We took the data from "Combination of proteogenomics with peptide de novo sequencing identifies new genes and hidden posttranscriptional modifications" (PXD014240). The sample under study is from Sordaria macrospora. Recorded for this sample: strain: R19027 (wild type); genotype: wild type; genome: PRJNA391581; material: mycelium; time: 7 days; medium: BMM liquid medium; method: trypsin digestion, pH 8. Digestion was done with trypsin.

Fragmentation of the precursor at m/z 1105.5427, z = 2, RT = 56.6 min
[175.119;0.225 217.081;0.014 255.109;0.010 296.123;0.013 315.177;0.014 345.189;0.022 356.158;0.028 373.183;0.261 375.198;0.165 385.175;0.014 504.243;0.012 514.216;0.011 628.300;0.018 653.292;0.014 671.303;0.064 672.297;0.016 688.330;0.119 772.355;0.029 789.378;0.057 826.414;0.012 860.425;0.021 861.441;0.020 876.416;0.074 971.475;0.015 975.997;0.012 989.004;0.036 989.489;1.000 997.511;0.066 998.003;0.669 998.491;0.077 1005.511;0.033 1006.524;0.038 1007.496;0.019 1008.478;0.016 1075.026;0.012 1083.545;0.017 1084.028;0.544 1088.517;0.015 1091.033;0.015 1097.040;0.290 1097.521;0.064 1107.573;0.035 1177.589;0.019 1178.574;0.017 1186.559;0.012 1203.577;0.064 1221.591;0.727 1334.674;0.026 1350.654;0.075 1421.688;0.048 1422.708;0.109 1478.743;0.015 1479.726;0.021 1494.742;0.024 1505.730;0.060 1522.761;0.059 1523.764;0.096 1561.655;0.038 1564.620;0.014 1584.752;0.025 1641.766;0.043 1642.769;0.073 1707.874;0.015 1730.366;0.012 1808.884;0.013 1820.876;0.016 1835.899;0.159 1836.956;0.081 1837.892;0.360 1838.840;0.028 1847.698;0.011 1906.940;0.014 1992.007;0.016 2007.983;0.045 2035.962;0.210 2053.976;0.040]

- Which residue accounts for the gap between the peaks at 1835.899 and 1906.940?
  Subtraction gives 71.041, which matches the residue mass of alanine (A) (71.037).

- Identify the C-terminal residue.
  R (arginine).

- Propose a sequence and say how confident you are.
  TDRPVGYAFVDLSTPSEAER (0.99)

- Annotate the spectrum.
  175.119 (y1) | 217.081 (b2) | 345.189 (a3) | 356.158 (b3-NH3) | 373.183 (b3) | 375.198 (y3) | 385.175 (PSEA internal) | 504.243 (y4) | 514.216 (PSEAE internal) | 671.303 (y6-NH3) | 688.330 (y6) | 772.355 (b7-NH3) | 789.378 (b7) | 860.425 (b8) | 876.416 (y8) | 971.475 (y9-H2O) | 989.004 (y18-NH3^2) | 989.489 (y9) | 997.511 (y18^2) | 1007.496 (b9) | 1097.040 (precursor-NH3^2) | 1186.559 (y11-NH3) | 1203.577 (y11) | 1221.591 (b11) | 1334.674 (b12) | 1350.654 (y12) | 1421.688 (b13) | 1505.730 (b14-NH3) | 1522.761 (b14) | 1523.764 (b14 M+1) | 1584.752 (y14) | 1641.766 (y15) | 1642.769 (y15 M+1) | 1820.876 (y17-NH3) | 1835.899 (b17) | 1837.892 (y17) | 1906.940 (b18) | 2035.962 (b19)